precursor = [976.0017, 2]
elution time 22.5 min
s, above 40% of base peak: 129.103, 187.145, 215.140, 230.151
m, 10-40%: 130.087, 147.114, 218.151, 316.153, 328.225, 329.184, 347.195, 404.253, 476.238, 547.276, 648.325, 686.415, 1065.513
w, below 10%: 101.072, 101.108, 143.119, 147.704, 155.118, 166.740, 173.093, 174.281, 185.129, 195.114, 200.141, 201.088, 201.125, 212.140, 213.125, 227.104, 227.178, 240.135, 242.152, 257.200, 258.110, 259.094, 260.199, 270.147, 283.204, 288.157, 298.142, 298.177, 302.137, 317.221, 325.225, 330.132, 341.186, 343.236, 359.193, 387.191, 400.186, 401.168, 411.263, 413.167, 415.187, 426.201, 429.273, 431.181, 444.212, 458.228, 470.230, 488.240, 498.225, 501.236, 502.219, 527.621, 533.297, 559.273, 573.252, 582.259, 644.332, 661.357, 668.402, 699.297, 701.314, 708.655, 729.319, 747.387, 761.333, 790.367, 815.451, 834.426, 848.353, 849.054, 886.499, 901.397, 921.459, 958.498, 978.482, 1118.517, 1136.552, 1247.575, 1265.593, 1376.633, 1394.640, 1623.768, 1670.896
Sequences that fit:
1. TLITKEEASGSSVTAEEAK (90%)
Modifications: none | Calculated monoisotopic mass: 1949.9793 Da | Error: +4.9 ppm | Cleavages seen: 17 of 18 | Protein match: X-ray repair cross-complementing protein 5 (XRCC5, P13010) | Position in protein: 684-702 | Measured neutral mass: 1949.989 Da | Stretches of unproven order: T1-L2
Fragment annotation:
  147.11 y1
  218.15 y2
  347.20 y3
  476.24 y4
  547.28 y5
  648.33 y6
  747.39 y7
  834.43 y8
  921.46 y9
  978.48 y10
  1065.51 y11
  1136.55 y12
  1265.59 y13
  1394.64 y14
  1623.77 y16
  215.14 b2
  328.23 b3
  429.27 b4
  686.42 b6
  815.45 b7
  886.50 b8
  129.10 y1-H2O
  130.09 y1-NH3
  200.14 y2-H2O
  201.13 y2-NH3
  329.18 y3-H2O
  458.23 y4-H2O
  1247.58 y13-H2O
  1376.63 y14-H2O
  411.26 b4-H2O
  668.40 b6-H2O
  187.15 a2
  173.09 int. TA
  201.09 int. EA
  212.14 int. TK-H2O
  227.18 int. LI
  230.15 int. TK
  259.09 int. EE
  270.15 int. SVT-H2O
  288.16 int. SVT
  302.14 int. TAE
  325.23 int. ITK-H2O
  330.13 int. EEA
  341.19 int. TKE-H2O
  343.24 int. ITK
  359.19 int. TKE
  387.19 int. KEE
  401.17 int. AEEA
  431.18 int. TAEE
  488.24 int. TKEE
  101.11 Imm-K

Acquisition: Derived from Homo sapiens. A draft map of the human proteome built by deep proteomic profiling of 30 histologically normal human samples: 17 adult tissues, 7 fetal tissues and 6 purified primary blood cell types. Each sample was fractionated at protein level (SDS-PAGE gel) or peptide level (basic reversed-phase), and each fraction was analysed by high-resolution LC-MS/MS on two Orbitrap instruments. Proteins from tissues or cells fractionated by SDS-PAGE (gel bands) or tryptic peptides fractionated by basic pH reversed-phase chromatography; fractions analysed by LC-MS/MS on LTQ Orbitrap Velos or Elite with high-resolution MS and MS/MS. Experimental condition: clinical group: histologically normal; time: adult; material: B cells; extract: basic reversed-phase peptide fractionation; method: basic reversed-phase fractionation, LTQ Orbitrap Velos; fraction: 15. MS2 fragmentation method: HCD.